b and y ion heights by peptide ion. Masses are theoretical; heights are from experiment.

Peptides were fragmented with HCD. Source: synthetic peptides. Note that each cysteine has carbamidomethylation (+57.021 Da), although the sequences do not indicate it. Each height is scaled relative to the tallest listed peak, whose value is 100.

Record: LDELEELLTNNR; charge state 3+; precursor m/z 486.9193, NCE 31
175.12,10.1 "y1";
229.12,18.3 "b2";
252.63,5.1 "y4^2+";
289.16,6.1 "y2";
309.17,4.4 "y5^2+";
358.16,27.0 "b3";
403.20,30.3 "y3";
471.24,7.5 "b4";
504.25,100.0 "y4";
551.30,0.8 "y9^2+";
600.29,18.9 "b5";
617.34,48.9 "y5";
729.33,18.4 "b6";
730.42,9.5 "y6";
842.41,9.1 "b7";
859.46,3.2 "y7";
955.50,0.7 "b8";
988.51,1.4 "y8";
1101.59,0.1 "y9"

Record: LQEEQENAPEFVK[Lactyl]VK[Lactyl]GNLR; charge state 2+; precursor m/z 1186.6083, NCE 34
175.12,9.9 "y1";
242.15,11.9 "b2";
288.20,2.2 "y2";
371.19,9.2 "b3";
402.25,3.0 "y3";
459.27,15.2 "y4";
500.24,5.5 "b4";
659.38,23.4 "y5";
757.34,3.1 "b6";
758.45,11.0 "y6";
871.38,1.9 "b7";
942.42,4.1 "b8";
958.57,25.1 "y7";
1057.64,7.5 "y8";
1204.70,10.8 "y9";
1333.75,3.6 "y10";
1430.80,100.0 "y11";
1501.84,15.5 "y12";
1615.88,12.1 "y13";
1744.92,9.6 "y14";
1872.98,2.5 "y15"

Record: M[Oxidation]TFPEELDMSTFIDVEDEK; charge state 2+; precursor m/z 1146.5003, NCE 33
147.11,26.9 "y1";
249.09,100.0 "b2";
276.16,15.6 "y2";
391.18,10.7 "y3";
396.16,30.8 "b3";
520.22,22.0 "y4";
619.29,31.4 "y5";
734.32,38.2 "y6";
847.40,14.0 "y7";
994.47,27.0 "y8";
1095.52,16.5 "y9";
1182.55,26.6 "y10";
1313.59,23.1 "y11";
1428.62,26.9 "y12";
1896.84,16.9 "y16"

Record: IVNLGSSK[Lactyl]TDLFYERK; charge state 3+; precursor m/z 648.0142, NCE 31
147.11,72.6 "y1";
152.11,3.9 "y2^2+";
213.16,100.0 "b2";
303.21,42.0 "y2";
327.20,71.8 "b3";
428.24,10.1 "y6^2+";
440.29,3.3 "b4";
485.75,28.0 "y7^2+";
536.28,2.0 "y8^2+";
595.32,37.3 "y4";
600.83,9.9 "b11^2+";
679.85,2.2 "y10^2+";
723.37,16.1 "y11^2+";
742.39,56.8 "y5";
751.88,53.2 "y12^2+";
808.42,57.3 "y13^2+";
855.47,45.6 "y6";
865.44,52.8 "y14^2+";
914.98,27.2 "y15^2+";
970.50,24.5 "y7";
1071.55,40.5 "y8";
1200.65,3.6 "b11";
1271.66,10.3 "y9";
1358.70,9.7 "y10";
1445.73,8.2 "y11";
1502.75,15.1 "y12"

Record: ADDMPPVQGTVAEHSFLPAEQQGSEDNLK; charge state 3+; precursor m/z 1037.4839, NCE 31
147.11,12.9 "y1";
187.07,12.7 "b2";
302.10,100.0 "b3";
374.24,14.0 "y3";
433.14,7.7 "b4";
489.27,15.5 "y4";
530.19,10.1 "b5";
658.31,26.7 "y12^2+";
714.85,1.6 "y13^2+";
726.31,3.1 "b7";
762.36,12.8 "y7";
788.39,1.1 "y14^2+";
831.90,7.3 "y15^2+";
854.37,1.1 "b8";
898.42,12.3 "b17^2+";
911.39,0.7 "b9";
946.95,11.2 "b18^2+";
964.95,1.8 "y17^2+";
982.46,10.1 "b19^2+";
1000.47,13.6 "y18^2+";
1012.44,6.0 "b10";
1018.48,8.6 "y9";
1050.01,2.3 "y19^2+";
1100.53,1.1 "y20^2+";
1129.04,3.8 "y21^2+";
1147.52,2.7 "y10";
1218.56,3.6 "y11";
1291.13,37.2 "y24^2+";
1311.59,1.9 "b13";
1311.59,1.9 "b25^2+";
1315.61,50.3 "y12";
1339.66,20.8 "y25^2+";
1428.70,1.5 "y13";
1462.69,4.4 "y27^2+";
1575.76,3.3 "y14";
1795.83,1.6 "b17"